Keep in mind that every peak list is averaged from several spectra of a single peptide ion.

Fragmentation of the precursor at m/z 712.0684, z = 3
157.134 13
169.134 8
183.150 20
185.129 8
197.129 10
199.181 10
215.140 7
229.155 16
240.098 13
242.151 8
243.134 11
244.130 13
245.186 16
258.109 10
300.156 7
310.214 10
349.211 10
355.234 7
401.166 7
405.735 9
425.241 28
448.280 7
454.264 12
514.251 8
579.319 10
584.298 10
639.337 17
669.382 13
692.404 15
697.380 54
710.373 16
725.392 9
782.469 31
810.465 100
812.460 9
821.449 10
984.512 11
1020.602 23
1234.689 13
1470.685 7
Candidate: RWPGSLLPLVDVDALEQLL (high)
Molecular formula: C99H160N24O28
Bond coverage: 7 of 18
Residues the ladder does not order: R1-S5, V10-D11, V12-Q17
Marked peaks: 157.134 (internal AL-CO); 185.129 (internal AL); 215.140 (internal LE-CO); 240.098 (internal EQ-H2O); 242.151 (internal QL); 243.134 (internal LE); 245.186 (y2+); 258.109 (internal EQ); 300.156 (internal DAL); 310.214 (internal PLV); 355.234 (y3-H2O+); 401.166 (internal DVDA); 405.735 (b7++); 425.241 (internal PLVD); 454.264 (b8++); 584.298 (b5+); 639.337 (internal PLVDVD); 669.382 (y6-NH3+); 697.380 (b6+); 782.469 (a7+); 810.465 (b7+); 1020.602 (b9+); 1234.689 (b11+)

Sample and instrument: The sample material stems from Escherichia coli. The spectra were recorded with HCD fragmentation.